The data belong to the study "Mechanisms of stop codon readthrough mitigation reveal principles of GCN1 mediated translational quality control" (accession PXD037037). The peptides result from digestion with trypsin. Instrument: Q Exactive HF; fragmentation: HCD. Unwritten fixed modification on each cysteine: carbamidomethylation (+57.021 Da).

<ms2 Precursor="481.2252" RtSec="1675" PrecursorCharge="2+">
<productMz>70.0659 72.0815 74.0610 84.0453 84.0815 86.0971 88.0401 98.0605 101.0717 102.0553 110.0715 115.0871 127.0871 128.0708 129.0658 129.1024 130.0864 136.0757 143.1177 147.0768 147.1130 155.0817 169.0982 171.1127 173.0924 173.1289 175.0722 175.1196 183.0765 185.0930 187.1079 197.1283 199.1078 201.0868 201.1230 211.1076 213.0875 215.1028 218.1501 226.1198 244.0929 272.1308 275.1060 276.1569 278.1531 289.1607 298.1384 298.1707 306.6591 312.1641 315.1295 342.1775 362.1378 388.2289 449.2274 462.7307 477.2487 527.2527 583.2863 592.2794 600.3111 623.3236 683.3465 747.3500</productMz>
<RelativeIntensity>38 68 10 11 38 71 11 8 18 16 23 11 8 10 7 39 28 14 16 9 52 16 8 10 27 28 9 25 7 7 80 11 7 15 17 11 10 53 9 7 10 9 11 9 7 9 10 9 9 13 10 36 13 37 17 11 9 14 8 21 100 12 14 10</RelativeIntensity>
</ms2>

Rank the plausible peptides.
1. DVM(+15.99)PDVNR	secure, 98%

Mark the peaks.
70.0659 = Imm-P, 72.0815 = Imm-V, 88.0401 = a1, 175.1196 = y1, 187.1079 = a2, 215.1028 = b2, 272.1308 = y2-NH3, 289.1607 = y2, 298.1384 = b3-CH4SO, 362.1378 = b3, 388.2289 = y3, 449.2274 = precursor-CH4SO^2+, 583.2863 = y5-NH3, 600.3111 = y5, 683.3465 = y6-CH4SO, 747.3500 = y6

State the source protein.
Glucose-6-phosphate isomerase (gpi-1, Q7K707, Caenorhabditis elegans), residues 151 to 158.

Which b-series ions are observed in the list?
b2 and b3.

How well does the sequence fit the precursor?
The calculated m/z comes out at 481.2240, for an error of +2.5 ppm.